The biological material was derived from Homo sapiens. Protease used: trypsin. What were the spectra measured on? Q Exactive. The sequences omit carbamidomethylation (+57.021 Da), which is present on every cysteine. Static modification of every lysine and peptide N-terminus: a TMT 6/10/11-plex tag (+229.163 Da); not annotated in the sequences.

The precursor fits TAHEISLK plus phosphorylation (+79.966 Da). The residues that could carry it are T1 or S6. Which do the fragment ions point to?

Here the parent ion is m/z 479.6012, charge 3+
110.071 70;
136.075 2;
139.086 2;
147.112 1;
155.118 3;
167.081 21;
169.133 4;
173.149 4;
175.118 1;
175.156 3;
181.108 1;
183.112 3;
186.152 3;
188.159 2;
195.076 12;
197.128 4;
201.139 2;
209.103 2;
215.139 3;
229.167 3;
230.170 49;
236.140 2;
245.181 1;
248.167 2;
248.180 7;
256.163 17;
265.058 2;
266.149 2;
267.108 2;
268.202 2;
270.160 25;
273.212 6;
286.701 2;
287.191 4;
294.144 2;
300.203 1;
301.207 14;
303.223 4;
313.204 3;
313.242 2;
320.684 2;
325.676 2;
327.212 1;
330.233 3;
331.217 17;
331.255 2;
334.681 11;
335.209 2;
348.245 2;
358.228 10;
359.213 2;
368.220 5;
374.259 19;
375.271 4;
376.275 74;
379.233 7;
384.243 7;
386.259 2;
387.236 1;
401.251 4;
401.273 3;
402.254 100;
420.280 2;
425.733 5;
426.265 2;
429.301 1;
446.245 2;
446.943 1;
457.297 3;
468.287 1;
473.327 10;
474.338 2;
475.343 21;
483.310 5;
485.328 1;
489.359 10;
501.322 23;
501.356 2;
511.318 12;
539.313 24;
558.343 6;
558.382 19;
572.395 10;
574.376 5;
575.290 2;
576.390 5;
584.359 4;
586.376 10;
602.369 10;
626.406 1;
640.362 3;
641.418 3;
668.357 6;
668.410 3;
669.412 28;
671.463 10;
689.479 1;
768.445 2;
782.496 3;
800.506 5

Compatible with b3(2+) at 270.160, b2 at 402.254 and b3 at 539.313: S6. Not compatible: T1. The residue carrying it is S6: TAHEIS[Phospho]LK.

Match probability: 0.99
Annotated peaks:
- imm(H), 110.071
- internal-AH-28, 181.108
- internal-AH, 209.103
- intact tag, 230.170
- y2(2+), 245.181
- internal-HE, 267.108
- b3(2+), 270.160
- a1, 303.223
- b4-18(2+), 325.676
- b1, 331.217
- b4(2+), 334.681
- a2, 374.259
- y1, 376.275
- b2-18, 384.243
- b2, 402.254
- b6-98(2+), 425.733
- parent-98(3+), 446.943
- y2, 489.359
- a3, 511.318
- b3, 539.313
- y3-98, 558.382
- a4, 640.362
- b4, 668.357
- y4-98, 671.463
- y5-98, 800.506